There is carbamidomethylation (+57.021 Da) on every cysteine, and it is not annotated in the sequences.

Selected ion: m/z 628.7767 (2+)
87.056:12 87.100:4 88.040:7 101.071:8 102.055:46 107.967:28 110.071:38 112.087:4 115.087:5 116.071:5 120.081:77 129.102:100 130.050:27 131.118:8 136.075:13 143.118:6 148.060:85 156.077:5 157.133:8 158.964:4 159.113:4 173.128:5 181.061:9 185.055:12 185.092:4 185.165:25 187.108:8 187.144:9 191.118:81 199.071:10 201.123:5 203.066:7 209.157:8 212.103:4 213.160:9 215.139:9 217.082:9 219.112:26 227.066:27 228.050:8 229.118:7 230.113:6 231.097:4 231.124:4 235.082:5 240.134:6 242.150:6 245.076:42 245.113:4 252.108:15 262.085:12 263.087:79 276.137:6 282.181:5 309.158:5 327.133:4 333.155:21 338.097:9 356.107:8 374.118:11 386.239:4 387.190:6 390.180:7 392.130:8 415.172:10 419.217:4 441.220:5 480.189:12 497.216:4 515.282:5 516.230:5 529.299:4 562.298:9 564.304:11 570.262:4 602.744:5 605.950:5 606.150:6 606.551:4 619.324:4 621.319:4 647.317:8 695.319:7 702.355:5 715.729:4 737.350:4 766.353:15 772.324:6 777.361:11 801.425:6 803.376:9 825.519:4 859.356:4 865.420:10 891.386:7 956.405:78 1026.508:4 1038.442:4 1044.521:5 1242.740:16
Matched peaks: 148.060: y1 +E | 263.087: y2 +D | 392.130: y3 +E | 777.361: y7 | 1038.442: y9 +NM(ox) | 219.112: b2 +AF | 333.155: b3 +N | 480.189: b4 +M(ox) | 695.319: b6 +KS | 766.353: b7 +A | 865.420: b8 +V | 130.050: y1-H2O | 245.076: y2-H2O | 374.118: y3-H2O | 702.355: b7-CH4SO | 801.425: b8-CH4SO | 191.118: a2 | 386.239: internal KSAV | 387.190: internal SAVE | 390.180: internal NM(ox)K | 87.056: imm. N | 88.040: imm. D | 102.055: imm. E | 120.081: imm. F
Sequences that fit:
- AFNM(ox)KSAVEDE | confident
Formula: C52H81N13O21S
Calculated mass: 1255.5391 Da
Share of listed intensity explained: 45%
Cleavages seen: 8 of 10
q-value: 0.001
From protein: Heat shock 70 kDa protein 1A (HSPA1A, P0DMV8)
Protein positions: 546-556
Termini: one end was not made by the enzyme

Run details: Sample source (organism): Homo sapiens. The study maps phosphorylation sites on recombinant human Sgk3 kinase purified from two expression hosts, insect Sf9 cells and human HEK 293T cells, to check stimulation loop, turn motif and hydrophobic motif phosphorylation. Each purified protein was digested with GluC and analysed by LC-MS/MS. Recorded for this sample: strain: HEK 293T cells (expression host); material: purified recombinant Sgk3 protein; extract: GluC digest. Enzymatic digestion was performed using Glu-C. Which instrument? Q Exactive. Multiply charged fragments may be listed at their singly charged m/z, since the data were charge-deconvoluted.